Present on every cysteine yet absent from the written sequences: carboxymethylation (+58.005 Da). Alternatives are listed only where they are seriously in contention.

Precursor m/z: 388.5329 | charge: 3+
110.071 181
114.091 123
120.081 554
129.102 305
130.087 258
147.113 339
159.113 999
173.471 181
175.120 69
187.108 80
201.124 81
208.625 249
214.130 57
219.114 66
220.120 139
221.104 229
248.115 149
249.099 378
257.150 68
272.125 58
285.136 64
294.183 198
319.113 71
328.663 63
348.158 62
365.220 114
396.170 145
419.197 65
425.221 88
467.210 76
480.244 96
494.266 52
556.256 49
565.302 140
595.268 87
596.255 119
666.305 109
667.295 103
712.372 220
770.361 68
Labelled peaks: 110.071 -> immonium H, 120.081 -> immonium F, 129.102 -> y1-H2O, 130.087 -> y1-NH3, 147.113 -> y1, 159.113 -> a2, 187.108 -> b2, 219.114 -> int FA, 272.125 -> int AEA, 285.136 -> int HF, 294.183 -> y2, 348.158 -> int FAE, 365.220 -> y3, 419.197 -> int FAEA, 425.221 -> y7^2+, 480.244 -> y8-H2O^2+, 494.266 -> y4, 565.302 -> y5, 712.372 -> y6
Proposed sequence: SVQHFAEAFK
Match probability: 0.99
Formula: C54H78N14O15 | Theoretical neutral mass: 1162.5771 Da | Explained intensity: 60% | Bonds covered: 8 of 9 | From protein: WW domain-containing oxidoreductase (WWOX, Q9NZC7) | Measured neutral mass: 1162.577 Da | Order taken from the database: S1-V2

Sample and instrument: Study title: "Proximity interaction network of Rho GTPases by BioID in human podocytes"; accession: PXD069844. Species: Homo sapiens. Sample conditions: material: immortalized podocytes, streptavidin pulldown; treatment: BioID bait Rac1; genotype: wild type. The peptides come from proteins digested with trypsin. The measurements were made on Orbitrap Fusion.